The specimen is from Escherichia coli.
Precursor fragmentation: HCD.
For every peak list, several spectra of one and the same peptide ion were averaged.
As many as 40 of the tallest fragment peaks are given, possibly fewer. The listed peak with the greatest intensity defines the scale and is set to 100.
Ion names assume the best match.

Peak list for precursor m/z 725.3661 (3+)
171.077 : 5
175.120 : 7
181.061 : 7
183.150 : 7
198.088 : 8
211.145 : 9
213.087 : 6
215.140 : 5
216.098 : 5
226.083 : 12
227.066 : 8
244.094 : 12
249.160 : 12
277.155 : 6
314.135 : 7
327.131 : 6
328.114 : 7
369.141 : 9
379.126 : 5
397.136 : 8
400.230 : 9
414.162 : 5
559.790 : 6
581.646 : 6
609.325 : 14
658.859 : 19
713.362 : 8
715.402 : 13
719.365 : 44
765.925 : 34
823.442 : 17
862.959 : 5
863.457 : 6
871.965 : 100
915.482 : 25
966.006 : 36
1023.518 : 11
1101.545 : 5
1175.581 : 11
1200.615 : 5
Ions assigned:
ion	m/z
y1+	175.120
internal-PD	213.087
internal-TL	215.140
a2+	216.098
b2-H2O+	226.083
b2-NH3+	227.066
b2+	244.094
internal-PDT	314.135
b3-H2O+	327.131
b3-NH3+	328.114
y3+	400.230
b4-H2O+	414.162
y9++	559.790
y10++	609.325
y11++	658.859
y12++	715.402
precursor-H2O+++	719.365
y13++	765.925
y15-H2O++	862.959
y15-NH3++	863.457
y15++	871.965
y16++	915.482
y17++	966.006
y18++	1023.518
y9-NH3+	1101.545
y10-NH3+	1200.615
Interpretation: QDTSPDTLVVTANRFEQPR (confidence 99%)
PTMs: none
Formula: C92H148N28O33
Calculated mass: 2173.0764 Da
Explained intensity: 78%
From protein: Vitamin B12 transporter BtuB (btuB, P06129)
Protein positions: 21-39
Organism: Escherichia coli
Stretches of unproven order: P5-D6, T11-E16, Q17-P18